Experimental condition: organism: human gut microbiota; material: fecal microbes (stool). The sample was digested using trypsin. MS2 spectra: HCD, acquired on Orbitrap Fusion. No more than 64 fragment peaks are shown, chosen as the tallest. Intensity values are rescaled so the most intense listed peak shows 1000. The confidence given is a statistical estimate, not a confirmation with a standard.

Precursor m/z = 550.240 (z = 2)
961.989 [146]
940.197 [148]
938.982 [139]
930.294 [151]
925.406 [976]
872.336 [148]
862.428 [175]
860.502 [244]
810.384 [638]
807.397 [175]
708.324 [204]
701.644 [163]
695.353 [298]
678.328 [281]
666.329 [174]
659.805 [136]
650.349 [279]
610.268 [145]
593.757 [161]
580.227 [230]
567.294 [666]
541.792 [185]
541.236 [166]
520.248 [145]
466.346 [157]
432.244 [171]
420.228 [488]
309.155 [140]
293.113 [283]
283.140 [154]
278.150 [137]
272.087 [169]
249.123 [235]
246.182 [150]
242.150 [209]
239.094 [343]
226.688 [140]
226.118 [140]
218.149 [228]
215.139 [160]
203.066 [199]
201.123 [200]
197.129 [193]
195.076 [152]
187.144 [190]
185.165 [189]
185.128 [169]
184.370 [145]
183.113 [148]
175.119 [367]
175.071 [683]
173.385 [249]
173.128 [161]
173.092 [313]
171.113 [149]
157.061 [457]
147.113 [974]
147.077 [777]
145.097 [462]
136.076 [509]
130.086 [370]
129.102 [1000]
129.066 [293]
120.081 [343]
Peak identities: y1+ +K = 147.113, y3+ +C[Carbamidomethyl]L = 420.228, y4+ +F = 567.294, y5+ +Q = 695.353, y6+ +D = 810.384, y7+ +D = 925.406, b2+ +SS = 175.071, y1-H2O+ = 129.102, y1-NH3+ = 130.086, y5-NH3+ = 678.328, b2-H2O+ = 157.061, b3-H2O+ = 272.087, a2+ = 147.077, prec-H2O++ = 541.236, internal SD = 203.066, imm(F) = 120.081
Peptide call: SSDDQFC[Carbamidomethyl]LK
How sure: 99%
Mods: carbamidomethylation on C7; Cleavages seen: 6 of 8; Order not shown by the fragments: C7-L8